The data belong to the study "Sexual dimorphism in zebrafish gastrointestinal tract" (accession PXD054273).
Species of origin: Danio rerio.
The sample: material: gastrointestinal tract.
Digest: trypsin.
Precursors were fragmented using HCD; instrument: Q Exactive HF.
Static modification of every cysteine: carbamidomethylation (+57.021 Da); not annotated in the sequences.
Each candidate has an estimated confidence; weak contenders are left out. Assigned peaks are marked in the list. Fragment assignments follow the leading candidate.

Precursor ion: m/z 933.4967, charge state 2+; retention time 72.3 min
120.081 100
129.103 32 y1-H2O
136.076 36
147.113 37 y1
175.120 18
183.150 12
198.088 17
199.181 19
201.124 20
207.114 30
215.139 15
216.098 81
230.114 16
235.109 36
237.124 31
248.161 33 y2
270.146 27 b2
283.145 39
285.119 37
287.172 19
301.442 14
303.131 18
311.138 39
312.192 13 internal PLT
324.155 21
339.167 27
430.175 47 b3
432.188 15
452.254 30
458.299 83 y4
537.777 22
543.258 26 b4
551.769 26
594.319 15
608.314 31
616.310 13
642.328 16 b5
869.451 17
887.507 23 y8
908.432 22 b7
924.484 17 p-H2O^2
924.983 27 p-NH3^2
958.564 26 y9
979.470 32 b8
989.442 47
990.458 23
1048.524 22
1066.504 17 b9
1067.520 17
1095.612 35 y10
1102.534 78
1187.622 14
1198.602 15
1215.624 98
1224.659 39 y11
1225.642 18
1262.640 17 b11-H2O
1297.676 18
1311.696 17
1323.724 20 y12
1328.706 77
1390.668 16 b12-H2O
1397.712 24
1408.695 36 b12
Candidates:
- [Formyl]-IQCLVEHASLTQPLTK (prob. 80%)
Precursor neutral mass: 1864.979 Da